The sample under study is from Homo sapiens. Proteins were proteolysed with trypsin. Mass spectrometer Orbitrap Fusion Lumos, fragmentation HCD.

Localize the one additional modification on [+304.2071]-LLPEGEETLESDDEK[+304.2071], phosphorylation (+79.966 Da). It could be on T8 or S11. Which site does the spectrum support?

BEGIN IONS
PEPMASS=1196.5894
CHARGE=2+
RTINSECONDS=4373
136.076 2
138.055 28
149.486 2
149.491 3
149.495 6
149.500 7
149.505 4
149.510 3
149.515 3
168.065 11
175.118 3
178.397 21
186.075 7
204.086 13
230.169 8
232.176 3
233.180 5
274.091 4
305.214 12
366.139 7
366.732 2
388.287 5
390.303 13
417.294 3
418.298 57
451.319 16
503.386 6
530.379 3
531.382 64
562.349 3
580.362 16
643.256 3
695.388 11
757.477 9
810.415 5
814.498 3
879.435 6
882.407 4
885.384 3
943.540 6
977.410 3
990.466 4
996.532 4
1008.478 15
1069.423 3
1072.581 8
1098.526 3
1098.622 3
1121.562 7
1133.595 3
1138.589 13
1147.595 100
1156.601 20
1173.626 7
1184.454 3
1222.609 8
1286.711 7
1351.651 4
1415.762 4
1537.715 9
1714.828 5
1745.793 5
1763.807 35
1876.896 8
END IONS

The fragment evidence, b8 at 1173.626, b9 at 1286.711 and b10 at 1415.762, agrees with S11 but not with T8. The answer is S11, corresponding to [+304.2071]-LLPEGEETLES[+79.9663]DDEK[+304.2071].

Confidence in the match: 99%
Fragment matches: 1147.595 -> prec-H3PO4²⁺, 531.382 -> b2, 418.298 -> b1, 1763.807 -> y13-H3PO4, 580.362 -> y2, 451.319 -> y1, 1008.478 -> y6-H3PO4, 390.303 -> a1, 305.214 -> cleaved tag, 695.388 -> y3, 757.477 -> b4, 1537.715 -> y11-H3PO4, 1072.581 -> b7, 1876.896 -> y14-H3PO4, 1222.609 -> y8-H3PO4, 1286.711 -> b9, 1121.562 -> y7-H3PO4, 1173.626 -> b8, 503.386 -> a2, 943.540 -> b6, 879.435 -> y5-H3PO4, 810.415 -> y4, 1714.828 -> b13-H3PO4, 882.407 -> y13-H3PO4²⁺, 1351.651 -> y9-H3PO4, 1415.762 -> b10, 814.498 -> b5, 562.349 -> y2-H2O, 977.410 -> y5, 643.256 -> int. PEGEET